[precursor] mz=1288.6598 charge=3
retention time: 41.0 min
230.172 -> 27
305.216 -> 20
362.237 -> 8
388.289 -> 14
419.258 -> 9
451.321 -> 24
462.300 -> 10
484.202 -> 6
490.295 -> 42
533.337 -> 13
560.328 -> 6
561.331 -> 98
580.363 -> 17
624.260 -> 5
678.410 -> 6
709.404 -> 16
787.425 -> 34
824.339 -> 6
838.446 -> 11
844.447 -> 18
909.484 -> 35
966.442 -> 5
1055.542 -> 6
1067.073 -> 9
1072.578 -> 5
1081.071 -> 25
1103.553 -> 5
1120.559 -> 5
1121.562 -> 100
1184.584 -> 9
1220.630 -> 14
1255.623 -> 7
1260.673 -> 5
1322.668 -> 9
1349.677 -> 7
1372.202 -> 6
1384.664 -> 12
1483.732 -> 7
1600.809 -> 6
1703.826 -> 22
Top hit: [+304.2071]-GGAAPEGPNEAEVTSGK[+304.2071]PEQEVPDAEEEK[+304.2071]
P(correct): 99%
Elemental formula: C146[13C]21H266N36[15N]6O61
Calculated monoisotopic mass: 3862.9530 Da
Precursor mass error: +1.2 ppm
Intensity explained: 87%
Bond coverage: 20 of 28
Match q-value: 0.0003
Neutral mass: 3862.958 Da
Assignments: 451.321 y1, 580.363 y2, 709.404 y3, 838.446 y4, 909.484 y5, 1121.562 y7, 1220.630 y8, 1349.677 y9, 1703.826 y12, 362.237 b1, 419.258 b2, 490.295 b3, 561.331 b4, 787.425 b6, 844.447 b7, 1055.542 b9, 1184.584 b10, 1255.623 b11, 1384.664 b12, 1483.732 b13, 1081.071 b17++, 1322.668 b21++, 1372.202 b22++, 1103.553 y7-H2O, 462.300 a3, 533.337 a4, 484.202 int. PEQE, 624.260 int. PEGPNE, 678.410 int. TSGK[+304.2071], 305.216 intact tag

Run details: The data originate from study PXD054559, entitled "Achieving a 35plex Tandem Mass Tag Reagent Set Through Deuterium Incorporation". In terms of species, the sample is from Homo sapiens. The sample: material: cells. Digestion of the proteins employed trypsin. Acquired with HCD fragmentation.